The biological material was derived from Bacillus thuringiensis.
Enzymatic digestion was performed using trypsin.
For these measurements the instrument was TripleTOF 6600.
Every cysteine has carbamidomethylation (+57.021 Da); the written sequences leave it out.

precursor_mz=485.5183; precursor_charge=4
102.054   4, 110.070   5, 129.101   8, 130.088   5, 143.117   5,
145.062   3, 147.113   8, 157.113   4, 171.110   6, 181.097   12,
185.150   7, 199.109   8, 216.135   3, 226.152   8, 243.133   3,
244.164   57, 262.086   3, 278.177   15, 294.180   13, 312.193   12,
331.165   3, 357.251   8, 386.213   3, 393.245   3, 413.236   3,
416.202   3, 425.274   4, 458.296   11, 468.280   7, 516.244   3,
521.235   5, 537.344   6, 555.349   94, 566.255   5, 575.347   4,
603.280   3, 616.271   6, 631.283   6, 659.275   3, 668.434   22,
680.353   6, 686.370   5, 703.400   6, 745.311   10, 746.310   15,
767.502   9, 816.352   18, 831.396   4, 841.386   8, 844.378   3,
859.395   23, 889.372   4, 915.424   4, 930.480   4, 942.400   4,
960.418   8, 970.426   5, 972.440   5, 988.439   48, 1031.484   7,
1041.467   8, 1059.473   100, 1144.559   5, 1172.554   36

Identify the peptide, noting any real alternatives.
SGVSYHDLEAIVLPTLPK
Confidence: near certain

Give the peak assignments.
m/z 102.054: Imm-E
m/z 110.070: Imm-H
m/z 129.101: y1-H2O
m/z 130.088: y1-NH3
m/z 145.062: b2
m/z 147.113: y1
m/z 181.097: internal-PT-H2O
m/z 199.109: internal-PT
m/z 216.135: a3
m/z 243.133: internal-LE
m/z 244.164: y2
m/z 278.177: y5 2+
m/z 294.180: internal-LPT-H2O
m/z 312.193: internal-LPT
m/z 331.165: b4
m/z 357.251: y3
m/z 425.274: internal-LPTL
m/z 458.296: y4
m/z 521.235: b10-H2O 2+
m/z 537.344: y5-H2O
m/z 555.349: y5
m/z 631.283: b6
m/z 668.434: y6
m/z 746.310: b7
m/z 767.502: y7
m/z 831.396: a8
m/z 841.386: b8-H2O
m/z 859.395: b8
m/z 970.426: b9-H2O
m/z 988.439: b9
m/z 1031.484: a10
m/z 1041.467: b10-H2O
m/z 1059.473: b10
m/z 1144.559: a11
m/z 1172.554: b11

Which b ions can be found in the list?
b2, b4, b6, b7, b8, b9, b10 and b11.

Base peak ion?
m/z 1059.473 is labelled b10, which refers to the first 10 residues (SGVSYHDLEA), charge 1+.

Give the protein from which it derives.
Pesticidal crystal protein Cry5Ba (cry5Ba, Q45712), residues 1041 to 1058; the same sequence is also encoded elsewhere (other genes: 2).

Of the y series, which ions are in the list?
y1, y2, y3, y4, y5, y6 and y7.